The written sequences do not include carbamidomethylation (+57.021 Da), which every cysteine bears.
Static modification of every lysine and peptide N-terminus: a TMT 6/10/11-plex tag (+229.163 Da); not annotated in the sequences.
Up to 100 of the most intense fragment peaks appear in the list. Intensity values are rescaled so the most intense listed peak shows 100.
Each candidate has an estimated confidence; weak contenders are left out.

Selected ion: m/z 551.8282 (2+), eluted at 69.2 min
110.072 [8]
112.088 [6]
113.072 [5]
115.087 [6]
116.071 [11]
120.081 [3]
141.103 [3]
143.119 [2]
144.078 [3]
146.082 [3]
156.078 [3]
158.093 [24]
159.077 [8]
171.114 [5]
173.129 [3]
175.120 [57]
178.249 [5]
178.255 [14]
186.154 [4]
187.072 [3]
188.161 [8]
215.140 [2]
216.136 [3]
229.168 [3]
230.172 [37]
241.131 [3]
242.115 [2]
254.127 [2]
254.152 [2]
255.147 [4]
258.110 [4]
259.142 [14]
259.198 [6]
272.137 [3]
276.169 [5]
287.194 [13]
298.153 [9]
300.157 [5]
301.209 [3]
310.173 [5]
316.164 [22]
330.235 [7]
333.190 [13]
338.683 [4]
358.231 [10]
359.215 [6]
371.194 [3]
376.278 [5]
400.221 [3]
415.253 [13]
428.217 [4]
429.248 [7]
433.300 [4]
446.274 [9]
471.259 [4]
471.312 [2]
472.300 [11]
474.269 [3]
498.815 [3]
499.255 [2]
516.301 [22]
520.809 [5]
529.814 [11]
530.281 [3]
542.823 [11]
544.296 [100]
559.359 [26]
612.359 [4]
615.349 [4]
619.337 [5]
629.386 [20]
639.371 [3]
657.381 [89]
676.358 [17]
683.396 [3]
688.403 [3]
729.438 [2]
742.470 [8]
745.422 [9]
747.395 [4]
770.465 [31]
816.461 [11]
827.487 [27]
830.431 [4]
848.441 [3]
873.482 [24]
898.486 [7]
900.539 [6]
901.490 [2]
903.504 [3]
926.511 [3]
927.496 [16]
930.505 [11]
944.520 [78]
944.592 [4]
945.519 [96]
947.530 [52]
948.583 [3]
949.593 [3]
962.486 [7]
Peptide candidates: {"GAGELLGTR": 0.99}
Molecular formula: C44[13C]4H84N13[15N]O15; Mass error: +6.6 ppm; Cleavages seen: 8 of 8
Matched peaks: 175.120 is y1, 276.169 is y2, 333.190 is y3, 446.274 is y4, 559.359 is y5, 688.403 is y6, 745.422 is y7, 816.461 is y8, 287.194 is b1, 358.231 is b2, 415.253 is b3, 544.296 is b4, 657.381 is b5, 770.465 is b6, 827.487 is b7, 158.093 is y1-NH3, 259.142 is y2-NH3, 316.164 is y3-NH3, 429.248 is y4-NH3, 400.221 is y8-NH3²⁺, 639.371 is b5-H2O, 259.198 is a1, 330.235 is a2, 516.301 is a4, 629.386 is a5, 742.470 is a6, 542.823 is precursor-H2O²⁺, 143.119 is internal LG-CO, 159.077 is internal GT, 171.114 is internal LG, 187.072 is internal GE, 258.110 is internal AGE, 300.157 is internal GEL, 371.194 is internal AGEL, 112.088 is imm R-NH3, 230.172 is intact tag

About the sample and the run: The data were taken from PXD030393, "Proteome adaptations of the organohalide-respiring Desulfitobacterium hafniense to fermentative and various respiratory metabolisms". Organism(s): Desulfitobacterium hafniense DCB-2. Digestion enzyme: trypsin. These are HCD spectra acquired on Orbitrap Fusion Lumos.